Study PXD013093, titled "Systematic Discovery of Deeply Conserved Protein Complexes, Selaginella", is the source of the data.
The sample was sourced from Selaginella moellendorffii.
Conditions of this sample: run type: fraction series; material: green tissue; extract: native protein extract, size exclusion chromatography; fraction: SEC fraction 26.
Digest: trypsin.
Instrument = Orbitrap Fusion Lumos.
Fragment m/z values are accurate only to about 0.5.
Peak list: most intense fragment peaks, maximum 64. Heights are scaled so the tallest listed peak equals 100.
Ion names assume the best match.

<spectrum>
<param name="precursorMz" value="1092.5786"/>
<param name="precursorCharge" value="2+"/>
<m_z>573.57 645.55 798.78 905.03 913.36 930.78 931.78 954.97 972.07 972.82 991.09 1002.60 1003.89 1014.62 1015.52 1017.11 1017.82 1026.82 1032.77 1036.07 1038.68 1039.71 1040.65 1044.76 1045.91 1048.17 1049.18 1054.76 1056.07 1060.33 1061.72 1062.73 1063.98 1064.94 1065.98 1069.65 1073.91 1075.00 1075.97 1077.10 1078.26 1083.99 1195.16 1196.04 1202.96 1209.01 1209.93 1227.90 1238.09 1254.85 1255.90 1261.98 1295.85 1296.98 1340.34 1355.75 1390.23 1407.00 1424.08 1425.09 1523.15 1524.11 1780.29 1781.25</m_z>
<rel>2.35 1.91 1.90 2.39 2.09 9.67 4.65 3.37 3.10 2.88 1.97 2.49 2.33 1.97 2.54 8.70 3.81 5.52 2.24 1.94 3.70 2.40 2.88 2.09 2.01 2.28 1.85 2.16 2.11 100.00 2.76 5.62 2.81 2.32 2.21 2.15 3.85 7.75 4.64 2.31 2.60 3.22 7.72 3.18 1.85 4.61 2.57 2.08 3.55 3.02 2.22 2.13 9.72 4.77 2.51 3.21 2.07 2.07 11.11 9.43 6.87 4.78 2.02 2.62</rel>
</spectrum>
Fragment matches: y4 = 573.57, b6-NH3 = 645.55, y7 = 930.78, y7 isotope = 931.78, b10-H2O = 1073.91, precursor-H2O(2+) = 1083.99, y9 = 1209.01, y9 isotope = 1209.93, b11 = 1254.85, b11 isotope = 1255.90, y10 = 1295.85, y10 isotope = 1296.98, y11-NH3 = 1407.00, y11 = 1424.08, y11 isotope = 1425.09, y12 = 1523.15, y12 isotope = 1524.11, b15-NH3 = 1781.25
Leading candidate: QLYSGLVQSDYPFLWVIR
Match confidence: probable
Mods: none | Chemical formula: C105H154N24O27 | Calculated monoisotopic mass: 2183.1415 Da | Share of listed intensity explained: 27% | Bonds covered: 6 of 17 | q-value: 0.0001